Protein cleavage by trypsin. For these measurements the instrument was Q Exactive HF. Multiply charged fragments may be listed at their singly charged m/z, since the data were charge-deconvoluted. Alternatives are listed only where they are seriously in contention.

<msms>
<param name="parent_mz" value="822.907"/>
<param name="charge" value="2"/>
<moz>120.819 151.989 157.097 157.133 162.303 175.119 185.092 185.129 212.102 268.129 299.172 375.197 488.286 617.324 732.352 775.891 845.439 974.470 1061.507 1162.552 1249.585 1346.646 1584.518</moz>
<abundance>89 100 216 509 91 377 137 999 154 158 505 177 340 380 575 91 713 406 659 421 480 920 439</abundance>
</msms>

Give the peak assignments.
175.12 -> y1+, 375.20 -> y3+, 488.29 -> y4+, 617.32 -> y5+, 732.35 -> y6+, 845.44 -> y7+, 974.47 -> y8+, 1061.51 -> y9+, 1162.55 -> y10+, 1249.59 -> y11+, 1346.65 -> y12+, 185.13 -> b2+, 299.17 -> b3+, 157.13 -> a2+, 157.10 -> int. PS-CO, 185.09 -> int. PS, 212.10 -> int. NP

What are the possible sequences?
LANPSTSEIDELAER
Match probability: 99%

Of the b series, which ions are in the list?
b2 and b3.